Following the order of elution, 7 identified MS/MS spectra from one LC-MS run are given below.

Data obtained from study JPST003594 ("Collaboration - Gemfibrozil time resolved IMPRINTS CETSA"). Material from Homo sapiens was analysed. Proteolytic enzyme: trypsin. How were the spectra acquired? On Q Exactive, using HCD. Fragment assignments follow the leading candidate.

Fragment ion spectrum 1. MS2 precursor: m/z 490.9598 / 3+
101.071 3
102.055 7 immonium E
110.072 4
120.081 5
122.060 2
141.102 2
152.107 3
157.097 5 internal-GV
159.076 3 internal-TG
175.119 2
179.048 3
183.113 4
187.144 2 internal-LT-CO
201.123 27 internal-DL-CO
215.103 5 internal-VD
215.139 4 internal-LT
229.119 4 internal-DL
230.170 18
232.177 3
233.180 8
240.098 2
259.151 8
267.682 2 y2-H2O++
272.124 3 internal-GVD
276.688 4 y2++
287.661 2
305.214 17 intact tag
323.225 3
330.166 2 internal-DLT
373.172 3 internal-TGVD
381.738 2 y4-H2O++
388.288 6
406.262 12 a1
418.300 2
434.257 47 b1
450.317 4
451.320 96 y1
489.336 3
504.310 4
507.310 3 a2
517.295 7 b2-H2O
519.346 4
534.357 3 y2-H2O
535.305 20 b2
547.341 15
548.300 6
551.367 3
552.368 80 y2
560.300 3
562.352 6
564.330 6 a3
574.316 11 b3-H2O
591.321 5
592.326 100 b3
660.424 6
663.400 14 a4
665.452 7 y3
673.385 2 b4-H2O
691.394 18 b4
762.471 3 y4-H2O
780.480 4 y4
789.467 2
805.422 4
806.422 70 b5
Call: [TMTpro]-ETGVDLTK[TMTpro], firm
Mass error: -0.7 ppm
Share of listed intensity explained: 80%
Cleavages seen: 7 of 7
From protein: Stress-70 protein, mitochondrial (HSPA9, P38646)

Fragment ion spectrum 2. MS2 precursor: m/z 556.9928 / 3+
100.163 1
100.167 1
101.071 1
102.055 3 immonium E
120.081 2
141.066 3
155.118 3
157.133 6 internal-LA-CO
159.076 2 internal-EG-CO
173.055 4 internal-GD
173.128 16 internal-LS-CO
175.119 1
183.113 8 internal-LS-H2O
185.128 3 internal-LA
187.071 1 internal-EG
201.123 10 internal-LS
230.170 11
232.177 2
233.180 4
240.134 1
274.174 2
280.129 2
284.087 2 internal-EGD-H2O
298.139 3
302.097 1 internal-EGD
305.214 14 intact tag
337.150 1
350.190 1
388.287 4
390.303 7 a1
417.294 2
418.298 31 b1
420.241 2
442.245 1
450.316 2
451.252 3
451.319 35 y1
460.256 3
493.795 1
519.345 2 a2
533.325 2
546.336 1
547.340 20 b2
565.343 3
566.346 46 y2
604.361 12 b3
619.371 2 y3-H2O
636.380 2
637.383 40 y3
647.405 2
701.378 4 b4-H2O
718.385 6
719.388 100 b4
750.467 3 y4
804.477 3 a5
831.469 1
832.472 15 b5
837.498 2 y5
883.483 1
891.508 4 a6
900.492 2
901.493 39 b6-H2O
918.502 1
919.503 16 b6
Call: [TMTpro]-LEGDLSLADK[TMTpro], firm
Mass error: -1.5 ppm
Share of listed intensity explained: 85%
Cleavages seen: 9 of 9
From protein: Protein AHNAK2 (AHNAK2, Q8IVF2)

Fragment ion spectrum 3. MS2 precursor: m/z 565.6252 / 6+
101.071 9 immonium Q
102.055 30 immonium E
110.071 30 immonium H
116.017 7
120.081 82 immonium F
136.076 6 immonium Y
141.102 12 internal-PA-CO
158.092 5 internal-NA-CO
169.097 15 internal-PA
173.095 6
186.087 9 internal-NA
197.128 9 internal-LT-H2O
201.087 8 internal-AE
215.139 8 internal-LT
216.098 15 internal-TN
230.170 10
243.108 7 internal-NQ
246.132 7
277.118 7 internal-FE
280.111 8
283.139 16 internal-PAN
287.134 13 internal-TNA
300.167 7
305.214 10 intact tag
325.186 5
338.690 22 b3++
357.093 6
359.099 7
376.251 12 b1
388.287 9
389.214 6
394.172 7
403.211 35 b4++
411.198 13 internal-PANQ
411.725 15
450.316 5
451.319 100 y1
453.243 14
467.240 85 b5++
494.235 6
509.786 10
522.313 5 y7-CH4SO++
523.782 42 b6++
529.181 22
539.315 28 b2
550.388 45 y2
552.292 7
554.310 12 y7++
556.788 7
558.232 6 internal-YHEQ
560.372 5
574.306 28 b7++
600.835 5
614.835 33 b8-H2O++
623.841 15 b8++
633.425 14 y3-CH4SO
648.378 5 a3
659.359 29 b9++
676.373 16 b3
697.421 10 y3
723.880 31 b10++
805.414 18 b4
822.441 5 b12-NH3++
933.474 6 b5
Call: [TMTpro]-AYHEQLTVAEITNAC[Carbamidomethyl]FEPANQM[Oxidation]VK[TMTpro], firm
Mass error: -0.4 ppm
Share of listed intensity explained: 83%
Cleavages seen: 14 of 23
From protein: Tubulin alpha-1C chain (TUBA1C, Q9BQE3)

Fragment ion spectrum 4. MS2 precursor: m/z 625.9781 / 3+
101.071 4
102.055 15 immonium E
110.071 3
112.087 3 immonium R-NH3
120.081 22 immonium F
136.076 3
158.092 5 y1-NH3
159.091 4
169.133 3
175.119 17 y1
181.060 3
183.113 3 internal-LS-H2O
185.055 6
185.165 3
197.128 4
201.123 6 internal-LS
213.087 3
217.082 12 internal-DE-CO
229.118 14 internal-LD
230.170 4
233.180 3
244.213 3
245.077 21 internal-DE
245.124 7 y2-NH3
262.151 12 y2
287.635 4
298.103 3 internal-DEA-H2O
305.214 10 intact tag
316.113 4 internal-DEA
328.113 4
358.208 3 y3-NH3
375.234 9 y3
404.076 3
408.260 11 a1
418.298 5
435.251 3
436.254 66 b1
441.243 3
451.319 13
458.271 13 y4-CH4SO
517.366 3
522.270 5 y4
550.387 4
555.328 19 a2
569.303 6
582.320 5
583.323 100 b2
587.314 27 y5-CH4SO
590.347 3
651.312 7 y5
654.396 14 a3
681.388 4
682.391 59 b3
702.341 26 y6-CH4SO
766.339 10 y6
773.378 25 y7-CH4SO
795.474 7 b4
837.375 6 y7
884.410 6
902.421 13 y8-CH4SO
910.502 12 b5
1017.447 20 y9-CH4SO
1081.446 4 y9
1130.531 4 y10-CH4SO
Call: [TMTpro]-MFVLDEADEM[Oxidation]LSR, firm
Mass error: +2.4 ppm
Share of listed intensity explained: 85%
Cleavages seen: 12 of 12

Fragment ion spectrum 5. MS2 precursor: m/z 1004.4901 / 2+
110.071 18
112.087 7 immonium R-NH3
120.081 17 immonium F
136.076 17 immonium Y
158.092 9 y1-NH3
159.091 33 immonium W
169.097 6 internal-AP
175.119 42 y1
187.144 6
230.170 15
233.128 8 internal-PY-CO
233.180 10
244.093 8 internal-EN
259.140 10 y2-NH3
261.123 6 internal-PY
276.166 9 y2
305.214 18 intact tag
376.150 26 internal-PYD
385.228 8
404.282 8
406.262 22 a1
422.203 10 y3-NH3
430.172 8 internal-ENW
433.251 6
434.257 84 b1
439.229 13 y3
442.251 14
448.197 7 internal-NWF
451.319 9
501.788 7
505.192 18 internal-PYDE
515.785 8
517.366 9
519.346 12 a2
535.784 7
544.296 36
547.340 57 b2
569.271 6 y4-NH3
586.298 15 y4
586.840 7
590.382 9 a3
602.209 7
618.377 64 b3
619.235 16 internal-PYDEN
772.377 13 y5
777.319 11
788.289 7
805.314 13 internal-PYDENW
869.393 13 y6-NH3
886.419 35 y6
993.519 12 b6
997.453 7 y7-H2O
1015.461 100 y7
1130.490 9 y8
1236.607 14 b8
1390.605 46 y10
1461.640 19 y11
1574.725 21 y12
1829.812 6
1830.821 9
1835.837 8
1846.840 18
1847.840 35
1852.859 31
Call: [TMTpro]-ELAPYDENWFYTR, firm
Mass error: -2.1 ppm
Share of listed intensity explained: 74%
Cleavages seen: 11 of 12
From protein: Small ribosomal subunit protein eS19 (RPS19, P39019)

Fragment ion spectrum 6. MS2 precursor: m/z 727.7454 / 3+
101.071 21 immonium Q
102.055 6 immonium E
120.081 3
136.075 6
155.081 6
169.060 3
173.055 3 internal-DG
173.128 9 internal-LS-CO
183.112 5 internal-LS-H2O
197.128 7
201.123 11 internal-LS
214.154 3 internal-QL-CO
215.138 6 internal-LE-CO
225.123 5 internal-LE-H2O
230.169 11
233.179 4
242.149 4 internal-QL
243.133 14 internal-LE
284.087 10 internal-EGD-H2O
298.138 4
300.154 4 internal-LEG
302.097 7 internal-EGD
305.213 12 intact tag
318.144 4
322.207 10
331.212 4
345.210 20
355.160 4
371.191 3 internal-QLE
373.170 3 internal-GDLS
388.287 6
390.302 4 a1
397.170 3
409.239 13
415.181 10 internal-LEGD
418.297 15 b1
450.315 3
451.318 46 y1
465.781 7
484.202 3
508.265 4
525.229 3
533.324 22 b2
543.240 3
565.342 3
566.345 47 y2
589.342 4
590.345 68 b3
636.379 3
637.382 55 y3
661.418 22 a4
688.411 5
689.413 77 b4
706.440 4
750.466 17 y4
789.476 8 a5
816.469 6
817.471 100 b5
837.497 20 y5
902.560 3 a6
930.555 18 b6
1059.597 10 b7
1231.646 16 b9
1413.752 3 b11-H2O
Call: [TMTpro]-LDGVQLEGDLSLADK[TMTpro], firm
Mass error: -1.9 ppm
Share of listed intensity explained: 82%
Cleavages seen: 13 of 14
From protein: Protein AHNAK2 (AHNAK2, Q8IVF2)

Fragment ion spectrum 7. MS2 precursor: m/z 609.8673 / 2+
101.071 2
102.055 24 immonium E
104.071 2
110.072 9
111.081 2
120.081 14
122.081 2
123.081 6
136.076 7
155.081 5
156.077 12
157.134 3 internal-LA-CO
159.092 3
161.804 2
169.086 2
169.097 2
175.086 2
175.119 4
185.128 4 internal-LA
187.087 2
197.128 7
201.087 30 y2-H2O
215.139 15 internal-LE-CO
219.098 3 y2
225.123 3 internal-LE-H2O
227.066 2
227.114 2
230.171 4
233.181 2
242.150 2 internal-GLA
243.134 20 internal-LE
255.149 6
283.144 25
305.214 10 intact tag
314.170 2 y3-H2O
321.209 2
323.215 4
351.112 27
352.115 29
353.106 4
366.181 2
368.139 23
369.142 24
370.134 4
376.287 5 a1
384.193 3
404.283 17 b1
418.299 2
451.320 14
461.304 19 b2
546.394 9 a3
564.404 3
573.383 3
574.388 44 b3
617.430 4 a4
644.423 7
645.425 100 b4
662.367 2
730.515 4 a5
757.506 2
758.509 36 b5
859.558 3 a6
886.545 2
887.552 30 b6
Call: [TMTpro]-VGLALELEA, good
Mass error: +0.7 ppm
Share of listed intensity explained: 58%
Cleavages seen: 7 of 8
From protein: Non-selective voltage-gated ion channel VDAC2 (VDAC2, P45880)